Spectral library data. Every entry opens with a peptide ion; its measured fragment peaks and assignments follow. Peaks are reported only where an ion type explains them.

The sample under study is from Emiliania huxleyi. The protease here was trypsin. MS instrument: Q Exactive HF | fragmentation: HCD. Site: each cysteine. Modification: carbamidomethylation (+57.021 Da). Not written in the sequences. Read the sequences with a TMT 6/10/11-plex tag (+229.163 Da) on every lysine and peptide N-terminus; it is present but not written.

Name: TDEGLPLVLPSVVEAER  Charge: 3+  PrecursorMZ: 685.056
[102.0555] 80 imm(E)
[175.1193] 275 y1
[230.1705] 999 intact tag
[310.2127] 101 int(PLV)
[375.1992] 108 y3
[446.2455] 152 b2
[504.2417] 94 y4
[603.3099] 123 y5
[632.3095] 375 b4
[702.3787] 85 y6
[717.3986] 174 a5
[745.3936] 614 b5
[789.4116] 77 y7
[886.4635] 272 y8
[955.5307] 192 b7
Certainty: 0.99

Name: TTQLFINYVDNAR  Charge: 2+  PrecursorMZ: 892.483
[120.0811] 182 imm(F)
[136.0759] 203 imm(Y)
[158.0927] 220 y1-17
[175.1192] 395 y1
[186.0874] 52 int(NA)
[230.1137] 52 int(TQ)
[230.1705] 999 intact tag
[246.1561] 60 y2
[303.2232] 186 a1
[331.2180] 254 b1
[343.1729] 141 y3-17
[360.1992] 594 y3
[432.2663] 170 b2
[532.3298] 93 a3
[542.3151] 64 b3-18
[560.3244] 367 b3
[645.4128] 101 a4
[673.4088] 322 b4
[792.4826] 81 a5
[820.4772] 236 b5
[851.3995] 56 y7
[933.5598] 82 b6
[964.4836] 56 y8
[1047.6053] 107 b7
[1111.5531] 53 y9
Certainty: 0.99